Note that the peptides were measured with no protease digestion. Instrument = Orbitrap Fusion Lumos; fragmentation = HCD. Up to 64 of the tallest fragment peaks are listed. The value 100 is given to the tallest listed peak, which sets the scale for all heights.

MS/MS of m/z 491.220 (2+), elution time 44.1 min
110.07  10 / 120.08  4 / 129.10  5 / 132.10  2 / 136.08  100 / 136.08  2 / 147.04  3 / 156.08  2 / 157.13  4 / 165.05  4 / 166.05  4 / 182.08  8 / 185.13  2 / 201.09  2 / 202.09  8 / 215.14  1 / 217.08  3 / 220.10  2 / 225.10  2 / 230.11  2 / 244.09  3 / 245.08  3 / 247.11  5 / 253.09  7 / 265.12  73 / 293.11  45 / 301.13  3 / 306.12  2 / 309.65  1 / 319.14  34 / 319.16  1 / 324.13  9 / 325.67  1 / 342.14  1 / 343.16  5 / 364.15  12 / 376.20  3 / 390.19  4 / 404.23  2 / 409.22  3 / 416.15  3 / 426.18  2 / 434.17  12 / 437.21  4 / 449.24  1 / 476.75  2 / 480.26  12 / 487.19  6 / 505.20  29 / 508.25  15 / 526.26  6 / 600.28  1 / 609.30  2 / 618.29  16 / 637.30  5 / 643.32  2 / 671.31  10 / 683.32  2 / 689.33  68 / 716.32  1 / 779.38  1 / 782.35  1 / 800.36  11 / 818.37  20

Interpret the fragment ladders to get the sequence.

The precursor at m/z 491.220 with charge 2+ has a neutral mass of 980.425 Da.

y ladder (C-terminus first), start = water + proton (19.018):
y1 182.08: +163.06 = Y
y2 319.14: +137.06 = H
y3 434.17: +115.03 = D
y4 505.20: +71.03 = A
y5 618.29: +113.09 = L/I
y6 689.33: +71.04 = A
y7 818.37: +129.04 = E
From the last y ion up to MH+: 163.06 = Y

Start at 1.007 (a proton) and follow the b series from the N-terminus:
b2 293.11: +292.10 = a mass that would fit E + Y
b3 364.15: +71.04 = A
b? 800.36: +436.21 = a gap, left open
Between the last b ion and the whole peptide (MH+ - H2O): 163.06 = Y

Record: peptide YEAIADHY, matched; mass 980.424 Da, calculated. The steps do not tell L from I, so the letters chosen there are not shown by the ladders.

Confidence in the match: confident, 99%
Explained peaks: 182.08 y1 | 319.14 y2 | 434.17 y3 | 505.20 y4 | 618.29 y5 | 309.65 y5^2 | 689.33 y6 | 818.37 y7 | 293.11 b2 | 364.15 b3 | 800.36 b7 | 301.13 y2-H2O | 416.15 y3-H2O | 487.19 y4-H2O | 600.28 y5-H2O | 671.31 y6-H2O | 782.35 b7-H2O | 265.12 a2 | 157.13 int(AI-CO) | 185.13 int(AI) | 201.09 int(EA) | 225.10 int(DH-CO) | 253.09 int(DH) | 324.13 int(ADH) | 437.21 int(IADH) | 110.07 H immonium | 136.08 Y immonium